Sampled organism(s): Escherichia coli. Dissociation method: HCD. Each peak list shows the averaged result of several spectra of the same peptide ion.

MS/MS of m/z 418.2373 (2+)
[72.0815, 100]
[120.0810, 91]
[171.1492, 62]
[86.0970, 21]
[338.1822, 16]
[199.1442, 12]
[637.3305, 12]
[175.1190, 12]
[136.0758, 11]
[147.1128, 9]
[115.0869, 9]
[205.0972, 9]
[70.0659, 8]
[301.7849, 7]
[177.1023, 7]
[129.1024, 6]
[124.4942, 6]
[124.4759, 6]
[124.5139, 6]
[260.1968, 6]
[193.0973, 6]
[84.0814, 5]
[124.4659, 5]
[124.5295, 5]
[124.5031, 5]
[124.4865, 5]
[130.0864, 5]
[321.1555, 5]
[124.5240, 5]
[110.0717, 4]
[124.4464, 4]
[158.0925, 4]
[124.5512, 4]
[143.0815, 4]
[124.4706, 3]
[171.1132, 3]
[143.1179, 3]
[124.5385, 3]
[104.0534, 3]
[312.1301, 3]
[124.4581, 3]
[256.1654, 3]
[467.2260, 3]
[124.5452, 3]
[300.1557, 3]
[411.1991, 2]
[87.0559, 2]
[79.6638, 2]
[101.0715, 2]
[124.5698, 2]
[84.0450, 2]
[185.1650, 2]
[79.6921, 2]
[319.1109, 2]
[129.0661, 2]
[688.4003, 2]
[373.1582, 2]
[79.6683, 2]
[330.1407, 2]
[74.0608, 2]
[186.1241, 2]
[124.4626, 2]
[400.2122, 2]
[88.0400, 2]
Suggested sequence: FGANSVLK
Probability: 90%
Runners-up: VVGLEYR (prob. 10%)
Different peptides fit this precursor.
PTMs: none; Formula: C38H62N10O11; Bond coverage: 4 of 7; Source protein: Aerobic glycerol-3-phosphate dehydrogenase (glpD, P13035); Position in protein: 125-132; Species: Escherichia coli; Stretches of unproven order: A3-V6
Fragment matches for the first candidate:
mz,ion
147.11,y1
260.20,y2
688.40,y7
205.10,b2
129.10,y1-H2O
130.09,y1-NH3
373.16,b4-NH3
177.10,a2
101.07,int(GA-CO)
129.07,int(GA)
330.14,int(GANS)
72.08,imm V
84.08,imm K-NH3
86.10,imm L/I
87.06,imm N
120.08,imm F